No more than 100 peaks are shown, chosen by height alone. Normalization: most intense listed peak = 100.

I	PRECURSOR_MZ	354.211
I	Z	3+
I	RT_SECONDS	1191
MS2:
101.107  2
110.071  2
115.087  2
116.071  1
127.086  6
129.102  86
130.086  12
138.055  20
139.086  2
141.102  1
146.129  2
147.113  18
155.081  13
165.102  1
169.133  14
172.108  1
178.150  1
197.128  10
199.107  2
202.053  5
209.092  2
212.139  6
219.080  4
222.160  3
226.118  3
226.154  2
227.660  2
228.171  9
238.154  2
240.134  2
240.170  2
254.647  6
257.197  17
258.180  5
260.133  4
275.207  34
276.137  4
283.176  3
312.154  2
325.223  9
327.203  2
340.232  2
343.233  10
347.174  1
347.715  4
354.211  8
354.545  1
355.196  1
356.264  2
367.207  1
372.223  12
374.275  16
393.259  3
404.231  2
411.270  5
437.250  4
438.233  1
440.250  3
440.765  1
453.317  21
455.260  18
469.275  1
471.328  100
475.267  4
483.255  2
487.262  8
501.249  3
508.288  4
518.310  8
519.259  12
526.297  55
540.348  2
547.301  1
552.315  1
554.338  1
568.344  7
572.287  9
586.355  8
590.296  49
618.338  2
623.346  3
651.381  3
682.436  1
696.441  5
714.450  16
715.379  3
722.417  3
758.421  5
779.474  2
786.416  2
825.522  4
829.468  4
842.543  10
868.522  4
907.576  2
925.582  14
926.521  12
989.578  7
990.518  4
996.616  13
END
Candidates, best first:
  AM[Oxidation]KKDPVKK, 99%
Modifications: oxidation on M2 | Explained intensity: 71% | Taxon: Homo sapiens | Measured neutral mass: 1059.611 Da | Order not fixed by the main ion series: none
Assignments: 471.328 = y4; 129.102 = y1-H2O; 526.297 = b5-CH4SO; 590.296 = b5; 275.207 = y2; 453.317 = y4-H2O; 147.113 = y1; 257.197 = y2-H2O; 374.275 = y3; 714.450 = y6; 925.582 = y8-CH4SO; 155.081 = b2-CH4SO; 372.223 = KKD internal; 130.086 = y1-NH3; 519.259 = M[Oxidation]KKD internal; 842.543 = y7; 325.223 = PVK internal; 572.287 = b5-H2O; 586.355 = y5; 354.211 = parent 3+; 568.344 = y5-H2O; 989.578 = y8; 258.180 = y2-NH3; 411.270 = b4-CH4SO; 696.441 = y6-H2O; 758.421 = a7; 219.080 = b2; 475.267 = b4; 825.522 = y7-NH3; 283.176 = b3-CH4SO; 440.250 = KDPV internal; 623.346 = b6-CH4SO; 722.417 = b7-CH4SO; 786.416 = b7; 312.154 = DPV internal; 404.231 = M[Oxidation]KK internal; 356.264 = y3-H2O; 101.107 = Imm-K; 469.275 = KKDP internal; 347.174 = b3; 354.545 = parent 3+ isotope

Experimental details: The sample material stems from Homo sapiens. Sample details: strain: Jurkat; material: cells; health: T-cell acute lymphoblastic leukemia; treatment: lysis with Triton X-100; dose: 0.113% (w/v); detergent concentration: high relative to critical micelle concentration; extract: HLA class I immunoprecipitation (W6/32); fraction: pooled even fractions. The peptides were measured without protease digestion. The instrument used was Orbitrap Fusion Lumos.